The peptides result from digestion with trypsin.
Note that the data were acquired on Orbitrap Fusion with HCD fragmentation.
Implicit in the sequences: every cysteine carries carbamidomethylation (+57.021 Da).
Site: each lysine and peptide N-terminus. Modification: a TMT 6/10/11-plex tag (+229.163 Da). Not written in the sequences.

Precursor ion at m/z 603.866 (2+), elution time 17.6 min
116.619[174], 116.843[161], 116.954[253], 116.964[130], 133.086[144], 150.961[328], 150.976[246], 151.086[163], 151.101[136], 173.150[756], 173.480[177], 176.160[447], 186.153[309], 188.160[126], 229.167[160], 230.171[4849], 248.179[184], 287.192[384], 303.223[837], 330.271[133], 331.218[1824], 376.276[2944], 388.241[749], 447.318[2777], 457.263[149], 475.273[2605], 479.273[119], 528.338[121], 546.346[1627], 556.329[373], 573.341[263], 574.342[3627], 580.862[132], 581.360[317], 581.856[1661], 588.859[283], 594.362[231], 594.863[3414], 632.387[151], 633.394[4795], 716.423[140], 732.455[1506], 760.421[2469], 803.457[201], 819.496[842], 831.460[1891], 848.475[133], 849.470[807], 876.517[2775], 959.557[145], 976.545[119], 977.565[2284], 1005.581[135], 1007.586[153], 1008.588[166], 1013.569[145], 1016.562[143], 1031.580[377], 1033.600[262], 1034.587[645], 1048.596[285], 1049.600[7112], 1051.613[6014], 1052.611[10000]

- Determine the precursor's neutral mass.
  Taking the proton mass 1.00728 off the m/z and then multiplying by 2 gives 1205.717 Da.

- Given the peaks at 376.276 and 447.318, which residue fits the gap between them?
  That is a gap of 71.042, so it matches alanine (A) (residue mass 71.037).

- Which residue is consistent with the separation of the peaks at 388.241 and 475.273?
  Spacing 87.032 -> serine (S), residue mass 87.032.

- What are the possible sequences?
  TGSVWAK
Confidence: 99%
Could also be: none close

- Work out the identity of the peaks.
  y1 376.276, y2 447.318, y3 633.394, y5 819.496, y6 876.517, b1 331.218, b2 388.241, b3 475.273, b4 574.342, b5 760.421, b6 831.460, b3-H2O 457.263, b4-H2O 556.329, a1 303.223, a4 546.346, parent-H2O^2 594.863, cleaved tag 230.171